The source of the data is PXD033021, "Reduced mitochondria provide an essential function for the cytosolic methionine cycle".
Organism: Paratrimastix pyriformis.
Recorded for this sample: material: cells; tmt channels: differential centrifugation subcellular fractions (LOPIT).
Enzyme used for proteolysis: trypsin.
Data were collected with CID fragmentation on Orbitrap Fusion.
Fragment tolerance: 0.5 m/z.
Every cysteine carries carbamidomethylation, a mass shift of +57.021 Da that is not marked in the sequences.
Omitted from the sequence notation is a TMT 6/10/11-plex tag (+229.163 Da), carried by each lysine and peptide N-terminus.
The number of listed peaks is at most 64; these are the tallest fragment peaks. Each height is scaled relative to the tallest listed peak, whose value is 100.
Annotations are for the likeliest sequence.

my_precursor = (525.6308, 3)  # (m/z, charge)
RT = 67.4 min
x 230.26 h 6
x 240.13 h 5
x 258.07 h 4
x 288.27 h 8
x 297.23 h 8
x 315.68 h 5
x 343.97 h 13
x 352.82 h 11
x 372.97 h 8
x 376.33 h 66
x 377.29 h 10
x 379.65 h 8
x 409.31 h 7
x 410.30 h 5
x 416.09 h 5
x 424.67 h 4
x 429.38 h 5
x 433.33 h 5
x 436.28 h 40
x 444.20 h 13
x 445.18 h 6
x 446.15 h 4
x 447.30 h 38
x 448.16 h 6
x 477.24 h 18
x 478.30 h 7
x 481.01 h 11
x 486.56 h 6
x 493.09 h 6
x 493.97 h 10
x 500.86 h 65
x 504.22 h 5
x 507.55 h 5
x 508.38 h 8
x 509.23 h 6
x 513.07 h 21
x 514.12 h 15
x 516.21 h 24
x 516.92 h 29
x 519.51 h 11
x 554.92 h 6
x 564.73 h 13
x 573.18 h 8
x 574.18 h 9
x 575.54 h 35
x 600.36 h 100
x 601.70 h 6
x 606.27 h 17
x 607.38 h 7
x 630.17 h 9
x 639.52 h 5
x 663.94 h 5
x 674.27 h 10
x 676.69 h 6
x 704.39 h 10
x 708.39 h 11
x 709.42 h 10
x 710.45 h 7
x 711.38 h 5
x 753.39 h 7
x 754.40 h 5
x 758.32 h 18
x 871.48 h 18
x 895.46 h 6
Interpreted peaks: [(376.33, "y1"), (447.30, "y2"), (575.54, "y3"), (704.39, "y4"), (352.82, "y4²⁺"), (409.31, "y5²⁺"), (573.18, "y8²⁺"), (630.17, "b4"), (758.32, "b5"), (379.65, "b5²⁺"), (871.48, "b6"), (436.28, "b6²⁺"), (500.86, "b7²⁺"), (600.36, "b9²⁺"), (377.29, "y1 isotope"), (448.16, "y2 isotope")]
Putative peptide: EAAEQIEQAK
Assignment confidence: 0.99
Not ruled out: n/a
PTMs: only the fixed ones
Chemical formula: C62[13C]8H117N15[15N]2O23
Precursor mass error: -0.7 ppm
Matched intensity: 52%
Bonds covered: 7 of 9
From protein: TRAF-type domain-containing protein (PAPYR_11366, A0ABQ8U5P1)
Species: Paratrimastix pyriformis
Measured neutral mass: 1573.871 Da
Order not shown by the fragments: E1-A2, A3-E4